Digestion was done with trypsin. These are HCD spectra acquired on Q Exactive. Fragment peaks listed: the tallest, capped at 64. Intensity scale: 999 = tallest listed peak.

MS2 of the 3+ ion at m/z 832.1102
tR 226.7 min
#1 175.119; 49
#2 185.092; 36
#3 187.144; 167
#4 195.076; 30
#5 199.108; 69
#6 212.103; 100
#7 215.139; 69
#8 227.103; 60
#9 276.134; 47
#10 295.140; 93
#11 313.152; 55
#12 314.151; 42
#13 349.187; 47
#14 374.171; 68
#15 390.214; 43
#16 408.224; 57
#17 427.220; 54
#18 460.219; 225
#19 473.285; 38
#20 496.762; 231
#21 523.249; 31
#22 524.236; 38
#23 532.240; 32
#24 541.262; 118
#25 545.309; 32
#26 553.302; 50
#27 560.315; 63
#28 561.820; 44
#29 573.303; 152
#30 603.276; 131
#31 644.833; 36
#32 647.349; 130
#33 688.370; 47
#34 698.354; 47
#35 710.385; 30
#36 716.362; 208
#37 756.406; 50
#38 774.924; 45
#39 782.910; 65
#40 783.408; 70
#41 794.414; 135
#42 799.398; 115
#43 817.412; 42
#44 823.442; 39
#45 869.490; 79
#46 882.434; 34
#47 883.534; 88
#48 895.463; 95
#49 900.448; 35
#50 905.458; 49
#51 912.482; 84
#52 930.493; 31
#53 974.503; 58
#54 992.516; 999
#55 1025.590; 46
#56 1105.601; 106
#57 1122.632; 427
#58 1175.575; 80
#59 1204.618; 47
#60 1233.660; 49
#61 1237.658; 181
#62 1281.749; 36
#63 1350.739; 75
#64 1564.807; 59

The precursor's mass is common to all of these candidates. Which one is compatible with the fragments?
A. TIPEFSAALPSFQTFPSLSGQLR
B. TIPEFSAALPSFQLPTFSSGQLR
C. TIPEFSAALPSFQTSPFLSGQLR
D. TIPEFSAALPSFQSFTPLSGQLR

B: TIPEFSAALPSFQLPTFSSGQLR. b and y ions matched to peaks: 11 for A, 16 for B, 11 for C and 11 for D.

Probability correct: 0.90
Assigned peaks:
  175.119 y(1)
  185.092 internal-PS
  187.144 a(2)
  199.108 internal-PT
  215.139 b(2)
  227.103 internal-PE
  276.134 internal-FQ
  374.171 internal-PEF
  460.219 internal-PSFQ
  473.285 y(4)
  496.762 y(9)++
  532.240 internal-PEFSA
  553.302 y(10)++
  560.315 y(5)
  573.303 internal-PSFQL
  603.276 internal-PEFSAA
  647.349 y(6)
  782.910 y(14)++
  783.408 y(14)++ M+1
  794.414 y(7)
  799.398 b(8)-H2O
  817.412 b(8)
  895.463 y(8)
  912.482 b(9)-H2O
  930.493 b(9)
  974.503 y(9)-H2O
  992.516 y(9)
  1105.601 y(10)
  1233.660 y(11)
  1564.807 y(14)